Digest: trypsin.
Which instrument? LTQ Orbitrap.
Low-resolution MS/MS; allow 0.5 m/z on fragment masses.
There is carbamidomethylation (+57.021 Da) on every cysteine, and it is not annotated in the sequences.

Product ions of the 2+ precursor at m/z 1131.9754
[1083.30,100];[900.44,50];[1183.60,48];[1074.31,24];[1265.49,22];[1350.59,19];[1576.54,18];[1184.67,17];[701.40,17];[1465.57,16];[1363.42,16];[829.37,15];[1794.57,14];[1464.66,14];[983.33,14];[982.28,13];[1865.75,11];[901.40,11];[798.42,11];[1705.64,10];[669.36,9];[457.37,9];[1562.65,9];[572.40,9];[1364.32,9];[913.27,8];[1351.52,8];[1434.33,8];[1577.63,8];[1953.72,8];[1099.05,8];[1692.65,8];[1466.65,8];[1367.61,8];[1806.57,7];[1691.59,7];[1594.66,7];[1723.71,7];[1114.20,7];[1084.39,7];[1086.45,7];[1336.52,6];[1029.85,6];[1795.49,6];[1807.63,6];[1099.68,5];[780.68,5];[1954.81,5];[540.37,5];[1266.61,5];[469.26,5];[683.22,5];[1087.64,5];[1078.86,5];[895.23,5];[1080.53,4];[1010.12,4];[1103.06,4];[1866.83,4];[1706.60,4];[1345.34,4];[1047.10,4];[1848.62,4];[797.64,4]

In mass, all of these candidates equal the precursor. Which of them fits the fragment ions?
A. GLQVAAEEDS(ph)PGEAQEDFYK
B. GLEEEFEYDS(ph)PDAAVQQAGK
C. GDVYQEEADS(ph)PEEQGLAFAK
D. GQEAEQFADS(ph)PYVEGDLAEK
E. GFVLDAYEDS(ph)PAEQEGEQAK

A fits best. Matched b and y ions per candidate: 30 for A, 7 for B, 1 for C, 2 for D and 6 for E.

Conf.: high
Ions assigned: 457.37 y3; 572.40 y4; 701.40 y5; 829.37 y6; 900.44 y7; 1086.45 y9; 1183.60 y10; 1350.59 y11; 1465.57 y12; 1594.66 y13; 1723.71 y14; 1794.57 y15; 1865.75 y16; 983.33 y17^2; 1047.10 y18^2; 469.26 b5; 540.37 b6; 669.36 b7; 798.42 b8; 913.27 b9; 1080.53 b10; 1363.42 b13; 1562.65 b15; 1691.59 b16; 1953.72 b18; 1367.61 y12-H3PO4; 1576.54 y13-H2O; 1705.64 y14-H2O; 1848.62 y16-NH3; 1866.83 y17-H3PO4; 1265.49 b13-H3PO4; 1336.52 b14-H3PO4; 1464.66 b15-H3PO4; 1083.30 precursor-H3PO4^2; 901.40 y7 M+1; 1087.64 y9 M+1; 1184.67 y10 M+1; 1266.61 b13-H3PO4 M+1; 1351.52 y11 M+1; 1364.32 b13 M+1; 1466.65 y12 M+1; 1692.65 b16 M+1; 1795.49 y15 M+1; 1954.81 b18 M+1